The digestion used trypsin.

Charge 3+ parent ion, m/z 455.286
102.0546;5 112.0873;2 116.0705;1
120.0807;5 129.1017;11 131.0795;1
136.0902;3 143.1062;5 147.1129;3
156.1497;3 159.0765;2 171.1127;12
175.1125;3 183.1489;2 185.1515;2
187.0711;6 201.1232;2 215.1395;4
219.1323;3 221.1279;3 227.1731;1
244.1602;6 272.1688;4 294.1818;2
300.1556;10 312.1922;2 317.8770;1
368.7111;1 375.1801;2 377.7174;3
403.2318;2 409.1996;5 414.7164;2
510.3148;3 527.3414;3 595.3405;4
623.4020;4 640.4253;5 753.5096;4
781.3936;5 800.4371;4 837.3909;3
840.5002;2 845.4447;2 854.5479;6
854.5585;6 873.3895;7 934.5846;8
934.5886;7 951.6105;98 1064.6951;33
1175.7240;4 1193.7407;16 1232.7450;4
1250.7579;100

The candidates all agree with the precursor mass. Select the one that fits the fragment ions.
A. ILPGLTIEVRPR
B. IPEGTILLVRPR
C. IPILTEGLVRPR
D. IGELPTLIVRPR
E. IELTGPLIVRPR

IGELPTLIVRPR (D).

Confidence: confident
Ion assignments: imm. E (102.0546), imm. R-NH3 (112.0873), GE-CO internal (159.0765), b2 (171.1127), GE internal (187.0711), TL internal (215.1395), LI internal (227.1731), y2 (272.1688), LPT-H2O internal (294.1818), b3 (300.1556), LPT internal (312.1922), y4-NH3 (510.3148), y4 (527.3414), y5-NH3 (623.4020), y5 (640.4253), y6 (753.5096), y7 (854.5585), y8-NH3 (934.5846), y8 (951.6105), y9 (1064.6951), y10-H2O (1175.7240), y10 (1193.7407), y11-H2O (1232.7450), y11 (1250.7579)